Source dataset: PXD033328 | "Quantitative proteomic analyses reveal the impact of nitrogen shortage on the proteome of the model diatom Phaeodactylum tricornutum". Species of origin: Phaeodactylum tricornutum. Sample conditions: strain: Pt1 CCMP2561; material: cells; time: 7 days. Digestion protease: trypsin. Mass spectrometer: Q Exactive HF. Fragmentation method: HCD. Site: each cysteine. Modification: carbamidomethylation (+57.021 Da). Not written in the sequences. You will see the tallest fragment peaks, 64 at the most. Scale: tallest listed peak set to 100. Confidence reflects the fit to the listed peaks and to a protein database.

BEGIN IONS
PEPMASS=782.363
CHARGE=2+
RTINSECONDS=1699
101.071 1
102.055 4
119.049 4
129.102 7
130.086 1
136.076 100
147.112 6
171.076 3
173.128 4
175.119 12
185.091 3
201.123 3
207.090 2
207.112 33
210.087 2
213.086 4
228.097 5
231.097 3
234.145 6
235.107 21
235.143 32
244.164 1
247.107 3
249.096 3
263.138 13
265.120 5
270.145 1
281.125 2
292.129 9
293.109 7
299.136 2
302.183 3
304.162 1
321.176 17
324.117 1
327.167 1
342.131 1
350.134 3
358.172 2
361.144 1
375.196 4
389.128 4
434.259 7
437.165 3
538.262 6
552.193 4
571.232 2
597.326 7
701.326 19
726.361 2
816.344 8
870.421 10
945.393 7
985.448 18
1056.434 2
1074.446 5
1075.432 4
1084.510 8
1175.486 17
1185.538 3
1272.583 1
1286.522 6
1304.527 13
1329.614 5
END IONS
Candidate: YAGSTVDSGEYLSSK
Probability correct: 99%
Molecular formula: C67H102N16O27 | Taxon: Phaeodactylum tricornutum | Residues whose order the peaks leave open: Y1-A2, S4-T5, S8-G9
Fragment assignments:
* 102.055 = immonium E
* 129.102 = y1-H2O
* 130.086 = y1-NH3
* 136.076 = immonium Y
* 147.112 = y1
* 173.128 = int(TV-CO)
* 201.123 = int(TV)
* 207.112 = a2
* 234.145 = y2
* 235.107 = b2
* 292.129 = b3
* 321.176 = y3
* 350.134 = int(GEY)
* 361.144 = b4-H2O
* 389.128 = int(DSGE)
* 434.259 = y4
* 437.165 = int(SGEY)
* 597.326 = y5
* 726.361 = y6
* 870.421 = y8
* 985.448 = y9
* 1084.510 = y10
* 1272.583 = y12
* 1329.614 = y13